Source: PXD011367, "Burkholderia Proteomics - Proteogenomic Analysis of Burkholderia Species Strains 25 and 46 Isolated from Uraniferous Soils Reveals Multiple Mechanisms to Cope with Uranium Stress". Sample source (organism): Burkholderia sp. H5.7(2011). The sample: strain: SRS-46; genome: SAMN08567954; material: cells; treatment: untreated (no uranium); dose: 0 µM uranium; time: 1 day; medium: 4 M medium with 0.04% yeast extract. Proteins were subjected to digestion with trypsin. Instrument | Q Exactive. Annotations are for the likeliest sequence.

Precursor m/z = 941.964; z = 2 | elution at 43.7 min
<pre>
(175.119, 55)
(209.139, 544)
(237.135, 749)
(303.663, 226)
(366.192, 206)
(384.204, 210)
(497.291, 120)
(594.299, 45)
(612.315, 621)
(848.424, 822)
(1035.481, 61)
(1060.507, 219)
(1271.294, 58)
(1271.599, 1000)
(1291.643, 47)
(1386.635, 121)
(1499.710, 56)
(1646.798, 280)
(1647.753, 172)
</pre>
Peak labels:
y(1) +R	175.12
y(8)	848.42
y(10) +PD	1060.51
y(12) +PN	1271.60
y(13) +D	1386.64
y(14) +L	1499.71
y(15) +F	1646.80
b(2) +HV	237.14
b(3) +F	384.20
b(4) +L	497.29
b(5) +D	612.32
b(9)	1035.48
b(3)-H2O	366.19
b(5)-H2O	594.30
a(2)	209.14
Possible peptides:
#1 HVFLDPNPDPAASFAER (prob. 90%)
Elemental formula: C85H123N23O26
Calculated monoisotopic mass: 1881.9010 Da
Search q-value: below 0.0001
Measured neutral mass: 1881.913 Da